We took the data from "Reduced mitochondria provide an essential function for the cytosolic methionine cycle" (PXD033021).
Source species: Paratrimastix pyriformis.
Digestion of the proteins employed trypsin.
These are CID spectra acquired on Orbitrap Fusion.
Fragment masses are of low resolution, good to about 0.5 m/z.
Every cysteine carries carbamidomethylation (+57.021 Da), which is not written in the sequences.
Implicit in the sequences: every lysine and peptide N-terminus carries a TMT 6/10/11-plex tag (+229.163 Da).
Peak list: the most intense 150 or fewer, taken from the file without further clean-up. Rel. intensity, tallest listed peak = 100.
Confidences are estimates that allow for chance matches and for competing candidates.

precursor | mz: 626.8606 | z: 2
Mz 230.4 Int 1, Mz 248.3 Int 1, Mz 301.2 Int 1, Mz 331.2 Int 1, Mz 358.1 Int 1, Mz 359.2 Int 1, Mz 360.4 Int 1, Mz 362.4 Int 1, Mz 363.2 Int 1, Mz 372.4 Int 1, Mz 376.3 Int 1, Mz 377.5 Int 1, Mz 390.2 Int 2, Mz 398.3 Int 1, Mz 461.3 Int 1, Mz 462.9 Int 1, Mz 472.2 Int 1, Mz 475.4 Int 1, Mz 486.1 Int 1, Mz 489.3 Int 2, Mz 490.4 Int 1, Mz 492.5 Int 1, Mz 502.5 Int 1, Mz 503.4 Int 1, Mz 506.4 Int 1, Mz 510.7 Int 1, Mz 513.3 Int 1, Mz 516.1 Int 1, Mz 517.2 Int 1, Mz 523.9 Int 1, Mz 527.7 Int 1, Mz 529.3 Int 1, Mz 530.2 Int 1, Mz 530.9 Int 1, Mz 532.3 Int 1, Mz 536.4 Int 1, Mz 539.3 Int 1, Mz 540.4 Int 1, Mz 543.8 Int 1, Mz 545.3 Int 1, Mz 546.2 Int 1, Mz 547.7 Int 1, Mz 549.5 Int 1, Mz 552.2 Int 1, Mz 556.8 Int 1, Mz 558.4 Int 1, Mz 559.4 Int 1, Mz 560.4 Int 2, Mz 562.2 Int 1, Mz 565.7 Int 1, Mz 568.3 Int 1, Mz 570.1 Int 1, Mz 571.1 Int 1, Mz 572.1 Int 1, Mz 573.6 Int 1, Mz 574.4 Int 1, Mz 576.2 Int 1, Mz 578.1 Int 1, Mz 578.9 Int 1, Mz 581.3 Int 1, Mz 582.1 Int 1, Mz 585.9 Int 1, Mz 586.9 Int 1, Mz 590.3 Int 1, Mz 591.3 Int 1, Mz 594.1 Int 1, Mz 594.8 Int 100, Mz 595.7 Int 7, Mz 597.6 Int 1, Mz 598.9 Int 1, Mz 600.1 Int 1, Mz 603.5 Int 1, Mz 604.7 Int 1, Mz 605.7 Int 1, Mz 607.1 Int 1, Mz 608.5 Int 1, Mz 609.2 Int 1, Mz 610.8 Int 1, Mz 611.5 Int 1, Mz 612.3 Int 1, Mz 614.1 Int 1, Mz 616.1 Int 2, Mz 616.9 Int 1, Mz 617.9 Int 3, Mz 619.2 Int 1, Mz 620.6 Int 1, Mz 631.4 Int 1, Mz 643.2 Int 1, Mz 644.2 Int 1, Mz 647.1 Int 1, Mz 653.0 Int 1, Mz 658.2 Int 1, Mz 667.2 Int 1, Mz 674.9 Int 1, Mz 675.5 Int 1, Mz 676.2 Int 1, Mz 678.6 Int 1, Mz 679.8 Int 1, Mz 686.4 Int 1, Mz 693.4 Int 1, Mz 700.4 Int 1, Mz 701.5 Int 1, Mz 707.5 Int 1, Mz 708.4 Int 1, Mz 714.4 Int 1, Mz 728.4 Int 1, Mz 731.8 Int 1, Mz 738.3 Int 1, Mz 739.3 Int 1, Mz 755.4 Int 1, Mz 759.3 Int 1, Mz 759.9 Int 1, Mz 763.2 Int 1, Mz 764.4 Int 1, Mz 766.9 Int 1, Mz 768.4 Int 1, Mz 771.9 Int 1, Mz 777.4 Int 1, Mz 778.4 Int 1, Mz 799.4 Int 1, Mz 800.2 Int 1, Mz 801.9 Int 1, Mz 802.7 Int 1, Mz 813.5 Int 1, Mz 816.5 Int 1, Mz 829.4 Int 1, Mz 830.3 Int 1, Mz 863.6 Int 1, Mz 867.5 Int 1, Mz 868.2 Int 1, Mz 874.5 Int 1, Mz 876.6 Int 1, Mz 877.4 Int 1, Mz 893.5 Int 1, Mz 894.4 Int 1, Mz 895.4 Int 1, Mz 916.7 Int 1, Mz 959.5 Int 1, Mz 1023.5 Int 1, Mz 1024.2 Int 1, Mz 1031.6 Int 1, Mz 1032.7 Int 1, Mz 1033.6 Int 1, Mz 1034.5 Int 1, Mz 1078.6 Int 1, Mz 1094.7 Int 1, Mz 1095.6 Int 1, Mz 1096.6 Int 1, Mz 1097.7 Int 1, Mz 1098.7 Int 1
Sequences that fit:
1) CVAAM(ox)VK (confidence 0.90)
Calculated mass: 1251.7085 Da; Error: -1.5 ppm; Matched intensity: 2%; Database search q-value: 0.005; From protein: Cullin-associated NEDD8-dissociated protein 1 (PAPYR_1660, A0ABQ8UUC3); Location: 533-539; Organism: Paratrimastix pyriformis; Stretches of unproven order: C1-K7
Peak labels: 617.9 -> p-H2O^2+